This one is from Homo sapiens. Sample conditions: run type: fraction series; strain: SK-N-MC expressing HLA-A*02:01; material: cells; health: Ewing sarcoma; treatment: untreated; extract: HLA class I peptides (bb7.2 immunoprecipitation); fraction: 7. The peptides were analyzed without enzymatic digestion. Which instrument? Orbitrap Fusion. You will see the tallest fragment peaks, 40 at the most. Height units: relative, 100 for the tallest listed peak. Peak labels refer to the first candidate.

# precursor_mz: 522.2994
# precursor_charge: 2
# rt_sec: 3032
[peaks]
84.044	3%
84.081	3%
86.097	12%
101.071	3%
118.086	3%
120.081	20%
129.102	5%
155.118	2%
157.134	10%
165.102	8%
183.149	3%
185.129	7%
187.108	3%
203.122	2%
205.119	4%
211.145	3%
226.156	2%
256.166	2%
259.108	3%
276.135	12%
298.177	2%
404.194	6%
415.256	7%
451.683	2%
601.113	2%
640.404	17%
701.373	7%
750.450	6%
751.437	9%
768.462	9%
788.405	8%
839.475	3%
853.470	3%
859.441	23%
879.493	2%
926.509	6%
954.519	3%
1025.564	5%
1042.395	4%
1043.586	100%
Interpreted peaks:
* 118.086 = y(1)
* 205.119 = y(2)
* 415.256 = y(4)
* 640.404 = y(6)
* 768.462 = y(7)
* 276.135 = b(2)
* 404.194 = b(3)
* 839.475 = b(7)
* 926.509 = b(8)
* 187.108 = y(2)-H2O
* 750.450 = y(7)-H2O
* 751.437 = y(7)-NH3
* 879.493 = y(8)-NH3
* 259.108 = b(2)-NH3
* 1043.586 = p
* 298.177 = int(PLS)
* 84.044 = imm. Q-NH3
* 84.081 = imm. K-NH3
* 86.097 = imm. L/I
* 101.071 = imm. Q
* 120.081 = imm. F
Candidate sequences:
1. FQQPKPLSV, 99%
Modified residues: none | Chemical formula: C49H78N12O13 | Monoisotopic mass: 1042.5811 Da | Mass error: +3.0 ppm | Neutral mass: 1042.584 Da | Stretches of unproven order: F1-Q2, P4-K5, P6-L7